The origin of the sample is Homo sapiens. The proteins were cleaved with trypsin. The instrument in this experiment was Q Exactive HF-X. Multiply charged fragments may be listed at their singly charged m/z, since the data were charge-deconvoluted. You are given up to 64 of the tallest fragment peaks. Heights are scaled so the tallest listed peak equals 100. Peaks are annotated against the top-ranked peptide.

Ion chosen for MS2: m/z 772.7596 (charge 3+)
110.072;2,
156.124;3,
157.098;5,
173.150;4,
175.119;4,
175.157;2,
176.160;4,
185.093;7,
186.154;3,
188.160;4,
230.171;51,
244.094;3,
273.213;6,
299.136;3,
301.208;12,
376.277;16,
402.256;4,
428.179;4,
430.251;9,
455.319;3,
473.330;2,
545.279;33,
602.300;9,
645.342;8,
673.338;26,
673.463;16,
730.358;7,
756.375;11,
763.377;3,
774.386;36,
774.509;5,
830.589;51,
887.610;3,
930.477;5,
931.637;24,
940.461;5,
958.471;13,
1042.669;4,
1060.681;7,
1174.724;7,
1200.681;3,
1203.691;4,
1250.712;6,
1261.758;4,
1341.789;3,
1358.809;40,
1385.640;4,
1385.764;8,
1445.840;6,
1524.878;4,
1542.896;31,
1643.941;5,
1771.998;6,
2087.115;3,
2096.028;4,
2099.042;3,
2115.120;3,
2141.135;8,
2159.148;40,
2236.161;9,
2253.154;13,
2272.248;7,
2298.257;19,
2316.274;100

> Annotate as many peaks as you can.
int(PS-CO) = 157.098, int(PS) = 185.093, cleaved tag = 230.171, int(NE) = 244.094, a1 = 273.213, int(PSN) = 299.136, b1 = 301.208, y1 = 376.277, a2 = 402.256, int(PSNE) = 428.179, b2 = 430.251, int(PK(+229.16)) = 455.319, b3 = 545.279, b4 = 602.300, a5 = 645.342, b5 = 673.338, b6-H2O = 756.375, b6 = 774.386, y3 = 830.589, a8 = 930.477, y4 = 931.637, b8-H2O = 940.461, b8 = 958.471, y5-H2O = 1042.669, y5 = 1060.681, y6 = 1174.724, y7 = 1261.758, y8-NH3 = 1341.789, y8 = 1358.809, b12 = 1385.640, y9 = 1445.840, y10-H2O = 1524.878, y10 = 1542.896, y11 = 1643.941, y13 = 1771.998, precursor = 2316.274

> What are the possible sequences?
(+229.16)-AEDGATPSPSNETPK(+229.16)K(+229.16)
Certainty: 99%
Alternatives: -

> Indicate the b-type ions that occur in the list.
b1, b2, b3, b4, b5, b6, b8 and b12.

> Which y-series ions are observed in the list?
y1, y3, y4, y5, y6, y7, y8, y9, y10, y11 and y13.